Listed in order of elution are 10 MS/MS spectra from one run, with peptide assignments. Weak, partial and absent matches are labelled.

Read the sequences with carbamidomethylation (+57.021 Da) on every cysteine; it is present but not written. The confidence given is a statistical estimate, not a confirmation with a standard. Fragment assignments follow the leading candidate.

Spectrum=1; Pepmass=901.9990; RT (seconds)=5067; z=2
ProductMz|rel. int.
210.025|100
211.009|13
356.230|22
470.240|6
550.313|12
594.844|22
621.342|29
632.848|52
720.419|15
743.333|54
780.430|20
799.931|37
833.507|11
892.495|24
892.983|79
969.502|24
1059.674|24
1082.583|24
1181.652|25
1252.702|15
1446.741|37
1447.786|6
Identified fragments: 470.240 y4+, 743.333 y7+, 969.502 y9+, 1082.583 y10+, 1181.652 y11+, 1252.702 y12+, 1446.741 y14+, 780.430 y15++, 356.230 b3+, 550.313 b5+, 621.342 b6+, 720.419 b7+, 833.507 b8+, 1059.674 b10+, 799.931 b15++, 892.495 parent-H2O++, 892.983 parent-NH3++
Match: NKLGHAVILLGSEHEGK picked at isotope +1 - 0.99
Molecular formula: C79H132N24O24
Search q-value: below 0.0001

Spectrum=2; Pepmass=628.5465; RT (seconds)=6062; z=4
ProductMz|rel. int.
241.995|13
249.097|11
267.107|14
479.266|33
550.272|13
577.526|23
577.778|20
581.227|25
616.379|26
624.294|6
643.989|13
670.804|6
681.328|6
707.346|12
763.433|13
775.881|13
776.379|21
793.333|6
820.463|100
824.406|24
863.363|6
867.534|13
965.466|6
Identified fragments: 616.379 y5+, 763.433 y6+, 820.463 y7+, 479.266 y8++, 707.346 y12++, 775.881 y13++, 824.406 y14++, 965.466 y17++, 643.989 y17+++, 581.227 b5+, 863.363 b8+, 249.097 internal-HE-H2O, 267.107 internal-HE, 776.379 y13++ isotope
Match: ADQHEPNAPHGDHFHGFTVQLR picked at isotope +1 - 0.90
Molecular formula: C110H156N36O33
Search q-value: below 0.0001

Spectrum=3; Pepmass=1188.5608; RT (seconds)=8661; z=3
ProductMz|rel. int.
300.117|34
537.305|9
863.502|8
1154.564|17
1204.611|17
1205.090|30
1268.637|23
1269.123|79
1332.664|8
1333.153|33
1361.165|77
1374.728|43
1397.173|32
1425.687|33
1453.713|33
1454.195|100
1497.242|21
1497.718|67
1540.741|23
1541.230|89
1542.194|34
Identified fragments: 537.305 y5+, 863.502 y8+, 1374.728 y13+, 1204.611 y23++, 1268.637 y25++, 1332.664 y27++, 1361.165 y28++, 1453.713 y31++, 1497.242 y32++, 1540.741 y33++, 300.117 b3-H2O+, 1541.230 y33++ isotope
Match: ESTYSSGGAGGAGATTSDASVTRDPEIGDINVGVAYK picked at isotope +3 - 0.60; or ESTYSSGGAGGAGASTSDATVTRDPEIGDINVGVAYK picked at isotope +3 - 0.25
More than one peptide fits the precursor and some of the fragments.

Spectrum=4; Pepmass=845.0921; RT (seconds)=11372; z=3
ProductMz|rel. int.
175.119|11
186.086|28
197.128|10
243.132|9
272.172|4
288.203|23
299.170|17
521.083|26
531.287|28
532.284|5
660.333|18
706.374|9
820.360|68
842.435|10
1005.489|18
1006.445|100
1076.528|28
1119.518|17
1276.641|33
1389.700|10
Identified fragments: 175.119 y1+, 288.203 y2+, 531.287 y5+, 660.333 y6+, 820.360 y7+, 1006.445 y8+, 1119.518 y9+, 706.374 b13++, 186.086 internal-GQ, 197.128 internal-PV, 243.132 internal-EL
Match: KLPVLNFGGQNNELWCEGGEIR picked at isotope +3 - 0.90
Molecular formula: C111H172N32O34S
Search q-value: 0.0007

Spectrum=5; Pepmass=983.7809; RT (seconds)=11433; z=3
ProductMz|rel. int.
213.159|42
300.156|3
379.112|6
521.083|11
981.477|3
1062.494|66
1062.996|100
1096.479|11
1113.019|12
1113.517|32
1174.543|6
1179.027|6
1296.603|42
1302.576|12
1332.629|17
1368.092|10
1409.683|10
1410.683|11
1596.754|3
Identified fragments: 1096.479 y9+, 1296.603 y11+, 1409.683 y12+, 1062.494 y19++, 1113.019 y20++, 213.159 b2+, 379.112 internal-MSC, 1062.996 y19++ isotope, 1113.517 y20++ isotope, 1410.683 y12+ isotope
Match: IVMSCMTPASDGTWISIDDEESKAFR picked at isotope +3 - 0.55; or IVMSCMTPASDGTWISIEDDESKAFR picked at isotope +3 - 0.35
More than one peptide fits the precursor and some of the fragments.

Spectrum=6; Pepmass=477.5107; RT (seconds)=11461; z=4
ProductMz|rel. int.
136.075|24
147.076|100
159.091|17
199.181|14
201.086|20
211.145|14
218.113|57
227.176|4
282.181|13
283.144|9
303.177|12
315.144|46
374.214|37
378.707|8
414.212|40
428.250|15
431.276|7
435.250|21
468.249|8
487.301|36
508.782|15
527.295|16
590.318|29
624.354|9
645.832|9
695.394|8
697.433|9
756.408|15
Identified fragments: 431.276 y4+, 756.408 y7+, 378.707 y7++, 435.250 y8++, 508.782 y9++, 590.318 y10++, 645.832 y11-NH3++, 468.249 b5-H2O+, 428.250 internal-SVLQ, 136.075 imm(Y)
Match: EGLSVLQYFISTHGARK picked at isotope +1 - 0.90
Molecular formula: C86H136N24O25
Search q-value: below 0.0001

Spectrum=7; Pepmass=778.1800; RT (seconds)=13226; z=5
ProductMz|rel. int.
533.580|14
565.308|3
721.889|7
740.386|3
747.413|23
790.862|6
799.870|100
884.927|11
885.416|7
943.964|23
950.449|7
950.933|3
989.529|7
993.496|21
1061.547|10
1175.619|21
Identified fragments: 799.870 y13++, 533.580 y13+++, 884.927 y15++, 950.449 y16++, 943.964 b17++, 993.496 b18++, 790.862 y13-H2O++
Match: LPVWVANYVLMHYGDGAVMAVPAHDERDFEFAHK picked at isotope +2 - 0.60; or anything else - 0.40

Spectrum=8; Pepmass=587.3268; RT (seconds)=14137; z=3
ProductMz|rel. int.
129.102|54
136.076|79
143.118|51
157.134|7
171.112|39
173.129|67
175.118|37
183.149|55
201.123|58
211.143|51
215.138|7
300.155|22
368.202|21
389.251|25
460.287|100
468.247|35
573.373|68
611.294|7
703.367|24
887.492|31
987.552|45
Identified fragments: 175.118 y1+, 389.251 y3+, 460.287 y4+, 573.373 y5+, 987.552 y9+, 171.112 b2+, 300.155 b3+, 143.118 a2+, 183.149 internal-PL-CO, 211.143 internal-PL, 215.138 internal-LT, 136.076 imm(Y)
Match: AVEYPLVGEDLLALTR picked at isotope +1 - 0.90
Molecular formula: C80H131N19O25
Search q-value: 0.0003

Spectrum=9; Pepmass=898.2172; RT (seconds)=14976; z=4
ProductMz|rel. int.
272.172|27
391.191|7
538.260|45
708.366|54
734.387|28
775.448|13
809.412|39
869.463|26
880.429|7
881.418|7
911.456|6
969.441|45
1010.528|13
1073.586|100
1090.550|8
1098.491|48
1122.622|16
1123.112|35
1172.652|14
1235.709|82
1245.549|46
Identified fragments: 391.191 y3+, 538.260 y4+, 708.366 y6+, 809.412 y7+, 969.441 y8+, 1098.491 y9+, 1245.549 y10+, 1122.622 b11+, 1235.709 b12+, 1073.586 b20++, 1123.112 b21++, 1172.652 b22++
Match: IAVSAIRNPAELPWKAEAIDVVFECTGLFTDR picked at isotope +1 - 0.70; or IAVSAIRNPAELPWAAEKIDVVFECTGLFTDR picked at isotope +1 - 0.20
More than one peptide fits the precursor and some of the fragments.

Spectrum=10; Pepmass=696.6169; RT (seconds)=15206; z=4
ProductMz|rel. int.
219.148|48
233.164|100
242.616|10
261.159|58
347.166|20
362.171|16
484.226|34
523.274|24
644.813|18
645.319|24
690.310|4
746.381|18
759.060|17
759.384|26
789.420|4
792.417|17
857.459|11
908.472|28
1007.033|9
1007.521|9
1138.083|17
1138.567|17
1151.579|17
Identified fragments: 908.472 y9+, 523.274 y10++, 857.459 y16++, 1007.033 y19++, 1138.083 y21++, 759.060 y21+++, 261.159 b2+, 1007.521 b18-H2O++, 233.164 a2+, 362.171 internal-FVD
Match: LFFVDFADIHFISALHGTGVGNLYK picked at isotope +2 - 0.90
Molecular formula: C134H193N31O34
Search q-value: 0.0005

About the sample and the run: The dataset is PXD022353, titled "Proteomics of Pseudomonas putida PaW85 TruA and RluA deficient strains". Material from Pseudomonas putida KT2440 was analysed. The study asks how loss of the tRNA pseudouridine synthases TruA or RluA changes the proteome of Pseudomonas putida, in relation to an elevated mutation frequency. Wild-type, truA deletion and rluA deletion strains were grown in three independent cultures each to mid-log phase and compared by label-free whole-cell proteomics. The peptides come from proteins digested with trypsin. MS instrument: LTQ Orbitrap XL.